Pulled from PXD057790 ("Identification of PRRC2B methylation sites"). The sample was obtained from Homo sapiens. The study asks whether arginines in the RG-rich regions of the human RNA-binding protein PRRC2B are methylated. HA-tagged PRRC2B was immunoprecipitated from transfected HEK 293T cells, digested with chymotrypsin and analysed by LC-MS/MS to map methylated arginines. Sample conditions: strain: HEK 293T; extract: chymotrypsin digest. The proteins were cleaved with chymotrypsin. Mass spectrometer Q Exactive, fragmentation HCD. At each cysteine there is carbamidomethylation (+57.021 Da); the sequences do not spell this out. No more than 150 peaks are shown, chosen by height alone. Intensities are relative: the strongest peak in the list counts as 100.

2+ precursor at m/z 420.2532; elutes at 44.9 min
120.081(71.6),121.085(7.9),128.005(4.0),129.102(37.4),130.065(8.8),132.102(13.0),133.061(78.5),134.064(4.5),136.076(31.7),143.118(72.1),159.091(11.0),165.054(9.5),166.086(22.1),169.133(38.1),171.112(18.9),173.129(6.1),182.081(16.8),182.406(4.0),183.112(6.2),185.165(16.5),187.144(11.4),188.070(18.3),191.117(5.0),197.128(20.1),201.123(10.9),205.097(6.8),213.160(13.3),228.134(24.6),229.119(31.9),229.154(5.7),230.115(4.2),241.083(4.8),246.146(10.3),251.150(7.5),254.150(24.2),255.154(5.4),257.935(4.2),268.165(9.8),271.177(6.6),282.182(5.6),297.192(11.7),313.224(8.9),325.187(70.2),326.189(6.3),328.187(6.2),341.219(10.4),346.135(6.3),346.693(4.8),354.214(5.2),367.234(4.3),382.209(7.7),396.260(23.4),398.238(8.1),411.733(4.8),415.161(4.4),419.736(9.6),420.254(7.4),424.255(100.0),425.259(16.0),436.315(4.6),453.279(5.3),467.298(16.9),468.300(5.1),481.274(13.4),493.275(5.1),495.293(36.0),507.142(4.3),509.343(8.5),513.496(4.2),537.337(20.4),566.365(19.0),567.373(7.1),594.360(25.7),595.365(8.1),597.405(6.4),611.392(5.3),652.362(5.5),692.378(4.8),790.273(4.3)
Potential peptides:
  GLPVGAVIN [very strong]
PTMs: none; Monoisotopic mass: 838.4913 Da; Error: +0.7 ppm; Share of listed intensity explained: 55%; Protein: Large ribosomal subunit protein uL14 (RPL23, P62829); Protein positions: 19-27; Taxon: Homo sapiens; Observed mass: 838.492 Da; Cleavage: one end was not made by the enzyme; Residues whose order the peaks leave open: G1-L2
Peak assignments: 133.061 = y1+ +N | 246.146 = y2+ +I | 171.112 = b2+ +GL | 268.165 = b3+ +P | 367.234 = b4+ +V | 424.255 = b5+ +G | 495.293 = b6+ +A | 594.360 = b7+ +V | 228.134 = y2-H2O+ | 229.119 = y2-NH3+ | 328.187 = y3-NH3+ | 398.238 = y4-H2O+ | 652.362 = y7-NH3+ | 143.118 = a2+ | 396.260 = a5+ | 467.298 = a6+ | 566.365 = a7+ | 420.254 = parent++ | 254.150 = int. PVG | 325.187 = int. PVGA | 341.219 = int. GAVI | 537.337 = int. PVGAVI | 134.064 = y1+ M+1 | 255.154 = int. PVG M+1 | 326.189 = int. PVGA M+1 | 425.259 = b5+ M+1 | 468.300 = a6+ M+1 | 567.373 = a7+ M+1 | 595.365 = b7+ M+1